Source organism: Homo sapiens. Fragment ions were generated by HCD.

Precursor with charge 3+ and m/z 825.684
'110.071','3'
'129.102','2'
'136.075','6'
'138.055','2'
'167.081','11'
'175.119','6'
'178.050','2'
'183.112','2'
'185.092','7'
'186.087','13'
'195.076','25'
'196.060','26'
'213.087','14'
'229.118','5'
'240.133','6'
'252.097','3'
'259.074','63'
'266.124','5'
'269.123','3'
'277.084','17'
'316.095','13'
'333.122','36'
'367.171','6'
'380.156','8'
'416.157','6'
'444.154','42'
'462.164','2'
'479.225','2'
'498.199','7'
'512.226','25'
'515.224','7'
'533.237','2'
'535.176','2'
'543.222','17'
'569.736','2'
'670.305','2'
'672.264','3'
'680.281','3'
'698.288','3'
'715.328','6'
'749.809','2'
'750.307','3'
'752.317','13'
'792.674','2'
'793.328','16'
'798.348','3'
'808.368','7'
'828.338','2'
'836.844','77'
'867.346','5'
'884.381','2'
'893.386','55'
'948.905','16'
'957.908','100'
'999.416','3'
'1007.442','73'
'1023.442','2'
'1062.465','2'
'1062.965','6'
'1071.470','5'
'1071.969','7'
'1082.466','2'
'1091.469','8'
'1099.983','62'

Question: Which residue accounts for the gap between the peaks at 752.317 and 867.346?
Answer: Gap: 115.029 | Match: aspartate (D) | Residue mass: 115.027

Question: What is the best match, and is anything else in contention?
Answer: EM(+15.99)GQVEISSC(+57.02)TVDRDTVC(+57.02)GC(+57.02)R [99%]

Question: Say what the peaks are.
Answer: y1 (175.119), y6 (752.317), y7 (867.346), y8 (1023.442), y8++ (512.226), y9++ (569.736), y12++ (749.809), y13++ (793.328), y14++ (836.844), y15++ (893.386), y16++ (957.908), y17++ (1007.442), y18++ (1071.470), y19++ (1099.983), b2 (277.084), b4 (462.164), y4-NH3 (535.176), y14-NH3++ (828.338), y15-H2O++ (884.381), y16-H2O++ (948.905), y18-H2O++ (1062.465), y18-NH3++ (1062.965), y19-NH3++ (1091.469), b2-CH4SO (213.087), b2-H2O (259.074), b3-H2O (316.095), b4-H2O (444.154), b5-H2O (543.222), b6-H2O (672.264), int. GQ (186.087), int. VE (229.118), int. M(+15.99)GQ (333.122), y12++ iso1 (750.307), y18++ iso1 (1071.969)

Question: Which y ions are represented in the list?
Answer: y1, y6, y7, y8, y9, y12, y13, y14, y15, y16, y17, y18 and y19.

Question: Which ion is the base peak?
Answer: At m/z 957.908: y16++, corresponding to the last 16 residues (EISSCTVDRDTVCGCR), charge 2+.

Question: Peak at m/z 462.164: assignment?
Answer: The peak at m/z 462.164 is b4: the first 4 residues (EMGQ), charge 1+.

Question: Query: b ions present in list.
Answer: b2 and b4.